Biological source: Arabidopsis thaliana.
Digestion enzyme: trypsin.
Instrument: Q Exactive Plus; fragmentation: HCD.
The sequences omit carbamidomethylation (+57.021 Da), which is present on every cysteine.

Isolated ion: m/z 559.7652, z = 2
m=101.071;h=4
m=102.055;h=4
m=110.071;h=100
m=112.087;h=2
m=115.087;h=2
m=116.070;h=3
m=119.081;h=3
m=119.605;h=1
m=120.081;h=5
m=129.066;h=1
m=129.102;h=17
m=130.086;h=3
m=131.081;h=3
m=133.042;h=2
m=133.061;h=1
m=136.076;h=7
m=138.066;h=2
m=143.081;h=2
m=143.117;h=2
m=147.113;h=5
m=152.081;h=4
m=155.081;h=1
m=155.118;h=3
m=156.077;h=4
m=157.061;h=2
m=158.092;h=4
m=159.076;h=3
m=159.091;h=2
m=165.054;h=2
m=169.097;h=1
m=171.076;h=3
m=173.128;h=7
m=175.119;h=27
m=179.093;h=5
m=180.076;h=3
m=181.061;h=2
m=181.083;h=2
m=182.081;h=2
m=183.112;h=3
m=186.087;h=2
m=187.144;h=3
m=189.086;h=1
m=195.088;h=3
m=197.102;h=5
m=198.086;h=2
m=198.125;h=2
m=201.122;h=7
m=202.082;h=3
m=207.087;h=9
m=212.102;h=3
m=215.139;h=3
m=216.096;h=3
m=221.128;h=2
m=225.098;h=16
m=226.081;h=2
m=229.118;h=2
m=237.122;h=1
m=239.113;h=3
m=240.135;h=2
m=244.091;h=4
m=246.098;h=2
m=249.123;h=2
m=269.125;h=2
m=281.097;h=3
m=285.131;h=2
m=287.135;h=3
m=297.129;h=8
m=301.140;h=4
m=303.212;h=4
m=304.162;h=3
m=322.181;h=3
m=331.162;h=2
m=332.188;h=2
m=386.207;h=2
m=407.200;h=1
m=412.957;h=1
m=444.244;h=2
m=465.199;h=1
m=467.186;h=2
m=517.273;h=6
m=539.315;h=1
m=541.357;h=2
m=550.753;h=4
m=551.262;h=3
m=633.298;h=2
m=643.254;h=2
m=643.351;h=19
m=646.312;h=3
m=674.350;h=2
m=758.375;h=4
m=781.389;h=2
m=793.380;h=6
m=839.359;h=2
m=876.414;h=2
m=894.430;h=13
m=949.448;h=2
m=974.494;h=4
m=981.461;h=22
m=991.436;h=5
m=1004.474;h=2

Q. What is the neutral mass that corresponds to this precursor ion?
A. 1117.516 Da, the result of (m/z minus 1.00728) times 2.

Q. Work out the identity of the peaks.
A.
102.06	imm. E
110.07	imm. H
112.09	imm. R-17
120.08	imm. F
158.09	y1-17
171.08	internal-ST-18
175.12	y1
189.09	internal-ST
197.10	a2
201.12	internal-VE-28
207.09	b2-18
216.10	internal-EN-28
221.13	internal-TF-28
225.10	b2
226.08	internal-EN-18
229.12	internal-VE
244.09	internal-EN
249.12	internal-TF
287.14	y2-17
304.16	y2
386.21	y3-17
465.20	internal-STFE
517.27	y4
550.75	precursor-18^2
646.31	y5
793.38	y6
876.41	y7-18
894.43	y7
981.46	y8

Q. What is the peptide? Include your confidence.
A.
#1 HSTFENVER - 0.99

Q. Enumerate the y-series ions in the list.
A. y1, y2, y4, y5, y6, y7 and y8.

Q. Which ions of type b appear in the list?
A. b2.

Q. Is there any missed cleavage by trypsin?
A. The peptide contains none.